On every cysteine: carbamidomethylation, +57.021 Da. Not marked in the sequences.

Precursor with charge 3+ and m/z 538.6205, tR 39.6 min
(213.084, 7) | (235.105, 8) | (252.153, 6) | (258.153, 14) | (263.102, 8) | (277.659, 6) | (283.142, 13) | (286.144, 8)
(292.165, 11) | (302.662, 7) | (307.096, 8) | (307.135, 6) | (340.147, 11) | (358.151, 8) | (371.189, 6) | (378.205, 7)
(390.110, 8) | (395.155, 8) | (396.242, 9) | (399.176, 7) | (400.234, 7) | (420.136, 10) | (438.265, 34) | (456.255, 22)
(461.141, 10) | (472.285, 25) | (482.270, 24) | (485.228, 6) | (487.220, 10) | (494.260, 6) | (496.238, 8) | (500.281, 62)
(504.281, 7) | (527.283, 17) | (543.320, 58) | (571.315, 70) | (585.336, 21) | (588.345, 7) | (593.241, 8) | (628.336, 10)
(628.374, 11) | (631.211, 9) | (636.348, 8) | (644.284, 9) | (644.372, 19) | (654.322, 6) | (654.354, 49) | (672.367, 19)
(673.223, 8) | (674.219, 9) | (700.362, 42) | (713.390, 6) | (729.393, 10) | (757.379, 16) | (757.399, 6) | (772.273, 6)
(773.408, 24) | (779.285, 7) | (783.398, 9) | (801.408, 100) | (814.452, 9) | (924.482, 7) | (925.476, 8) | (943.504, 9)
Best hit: RELTATELDFYKK (confident)
Mods: none
Chemical formula: C73H116N18O23
Theoretical neutral mass: 1612.8461 Da
Share of listed intensity explained: 62%
Cleavages seen: 7 of 12
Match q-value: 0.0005
Observed mass: 1612.840 Da
Residues the ladder does not order: R1-T4, Y11-K13
Identified fragments: {"235.105": "int(DF-CO)", "258.153": "a2+", "263.102": "int(DF)", "292.165": "int(YK)", "438.265": "y3+", "472.285": "a4+", "482.270": "b4-H2O+", "500.281": "b4+", "543.320": "a5+", "571.315": "b5+", "585.336": "y4+", "644.372": "a6+", "654.354": "b6-H2O+", "672.367": "b6+", "700.362": "y5+", "773.408": "a7+", "783.398": "b7-H2O+", "801.408": "b7+", "924.482": "y7-H2O+", "925.476": "y7-NH3+"}

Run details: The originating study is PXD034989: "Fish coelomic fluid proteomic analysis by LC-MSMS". The proteins were cleaved with trypsin. Acquisition was done on timsTOF Pro.